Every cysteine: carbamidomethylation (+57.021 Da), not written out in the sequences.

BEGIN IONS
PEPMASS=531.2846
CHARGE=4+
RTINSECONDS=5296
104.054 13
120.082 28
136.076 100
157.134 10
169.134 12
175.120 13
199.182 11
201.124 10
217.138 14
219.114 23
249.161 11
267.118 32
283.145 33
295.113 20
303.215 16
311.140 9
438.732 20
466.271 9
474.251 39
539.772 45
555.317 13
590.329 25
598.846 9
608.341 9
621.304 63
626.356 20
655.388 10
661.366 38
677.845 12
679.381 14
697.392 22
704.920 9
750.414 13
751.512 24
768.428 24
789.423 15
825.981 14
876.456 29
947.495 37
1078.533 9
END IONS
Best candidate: SPISVAAAAIYMASQASAEKR, probability 98%
Modifications: none
Error: +9.6 ppm
Organism: Homo sapiens
Neutral mass: 2121.109 Da
Fragment ions: {"104.05": "immonium M", "136.08": "immonium Y", "175.12": "y1", "201.12": "int. IS", "267.12": "int. YM-CO", "295.11": "int. YM", "303.22": "y2", "438.73": "y8²⁺", "466.27": "b5-H2O", "474.25": "y9²⁺", "539.77": "y10²⁺", "555.32": "b6", "590.33": "y5", "608.34": "b7-H2O", "621.30": "y11²⁺", "626.36": "b7", "661.37": "y6", "677.85": "y12²⁺", "679.38": "b8-H2O", "697.39": "b8", "750.41": "b9-H2O", "768.43": "b9", "789.42": "y7", "876.46": "y8", "947.50": "y9", "1078.53": "y10"}

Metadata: Sample organism: Homo sapiens. Experimental condition: extract: whole proteome; method: triplex SILAC (light/medium/heavy), basic reversed-phase fractionation, Q Exactive; silac mix: light DMSO, medium lenalidomide 1 uM, heavy lenalidomide 10 uM; fraction: 15. Proteins were cut into peptides with trypsin. Acquired with HCD fragmentation.